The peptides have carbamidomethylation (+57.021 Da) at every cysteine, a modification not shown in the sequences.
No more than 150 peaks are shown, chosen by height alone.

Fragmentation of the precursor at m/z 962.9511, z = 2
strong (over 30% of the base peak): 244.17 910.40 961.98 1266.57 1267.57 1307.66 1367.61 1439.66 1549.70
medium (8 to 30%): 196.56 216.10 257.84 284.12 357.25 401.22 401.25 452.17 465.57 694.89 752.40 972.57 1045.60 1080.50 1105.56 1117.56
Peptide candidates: {"SAISQATGEAVYCDDIPK": "90%"}
Molecular formula: C81H129N21O31S | Calculated mass: 1923.8884 Da | Precursor mass error: -0.4 ppm | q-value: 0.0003 | Protein: Xanthine dehydrogenase/oxidase (LOC115577014, A0A671YSL1) | Organism: Sparus aurata | Precursor neutral mass: 1923.888 Da
Fragment assignments: int SQ 216.10; y2 244.17; y3 357.25; y7 910.40; y9 1080.50; y11 1266.57; y11 13C 1267.57; y12 1367.61; y14-17 1549.70

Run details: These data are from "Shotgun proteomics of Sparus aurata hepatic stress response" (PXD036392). The sample under study is from Sparus aurata. Recorded for this sample: material: liver; trial: net handling; time: 45 days. Protease: trypsin. Which instrument? Q Exactive.